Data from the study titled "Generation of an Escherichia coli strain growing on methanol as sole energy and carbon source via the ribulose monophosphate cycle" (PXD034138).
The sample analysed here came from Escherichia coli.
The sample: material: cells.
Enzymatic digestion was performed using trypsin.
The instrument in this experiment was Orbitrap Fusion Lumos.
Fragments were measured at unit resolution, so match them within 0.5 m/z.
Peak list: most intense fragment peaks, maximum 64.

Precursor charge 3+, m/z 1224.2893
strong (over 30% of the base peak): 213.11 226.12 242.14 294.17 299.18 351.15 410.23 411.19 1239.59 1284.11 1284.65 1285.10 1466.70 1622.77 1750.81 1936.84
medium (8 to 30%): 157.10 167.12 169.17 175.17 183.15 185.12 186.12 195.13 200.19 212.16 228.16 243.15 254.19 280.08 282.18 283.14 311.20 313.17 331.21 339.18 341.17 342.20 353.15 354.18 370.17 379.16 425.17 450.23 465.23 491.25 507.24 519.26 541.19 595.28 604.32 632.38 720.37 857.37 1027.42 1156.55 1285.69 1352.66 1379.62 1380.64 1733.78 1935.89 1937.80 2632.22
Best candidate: LVENGASWSAEQAENVTIRLPDVPGLMYDRALR (prob. 60%) or none of these (prob. 40%)
Precursor neutral mass: 3669.846 Da
Interpreted peaks:
y1-H2O: 157.10
y1: 175.17
a2: 185.12
b2-H2O: 195.13
b2: 213.11
y3-H2O: 341.17
y8++: 519.26
b8: 857.37